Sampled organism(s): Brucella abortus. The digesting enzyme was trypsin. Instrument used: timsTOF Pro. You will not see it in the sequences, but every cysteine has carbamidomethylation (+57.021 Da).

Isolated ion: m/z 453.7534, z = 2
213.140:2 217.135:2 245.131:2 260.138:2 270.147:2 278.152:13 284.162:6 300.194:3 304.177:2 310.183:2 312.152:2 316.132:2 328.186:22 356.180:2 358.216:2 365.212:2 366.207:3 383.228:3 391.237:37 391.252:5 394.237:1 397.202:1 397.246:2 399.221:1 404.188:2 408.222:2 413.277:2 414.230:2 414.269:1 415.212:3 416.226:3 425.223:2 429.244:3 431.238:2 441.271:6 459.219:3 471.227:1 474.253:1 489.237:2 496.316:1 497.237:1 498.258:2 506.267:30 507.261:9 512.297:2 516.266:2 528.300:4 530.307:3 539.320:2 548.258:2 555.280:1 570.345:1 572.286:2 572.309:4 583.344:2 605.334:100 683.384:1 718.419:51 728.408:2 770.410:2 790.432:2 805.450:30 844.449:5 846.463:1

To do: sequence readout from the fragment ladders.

The neutral mass is 905.492 Da for the 2+ precursor at m/z 453.7534.

y ladder, starting at 19.018 for water plus a proton, read from the C-terminus:
y2 278.152: +259.134 = a mass that would fit K + M
y3 391.237: +113.085 = L/I
y4 506.267: +115.030 = D
y5 605.334: +99.067 = V
y6 718.419: +113.085 = L/I
y7 805.450: +87.031 = S
Mass difference, last y ion to MH+: 101.05 = T

From these steps alone: TSLVDL[gap 259.134]. L stands for leucine or isoleucine, which have the same mass.

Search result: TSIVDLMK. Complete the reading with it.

259.134 Da is MK, whose residues add up to 259.135.
Its calculated mass is 905.489 Da, and the precursor gives 905.492.

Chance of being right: 99%
Labelled peaks:
217.135 → LM-CO internal
245.131 → LM internal
278.152 → y2
284.162 → b3-H2O
300.194 → SIV internal
328.186 → IVD internal
383.228 → b4-H2O
391.237 → y3
441.271 → IVDL internal
489.237 → y4-NH3
498.258 → b5-H2O
506.267 → y4
516.266 → b5
605.334 → y5
718.419 → y6
805.450 → y7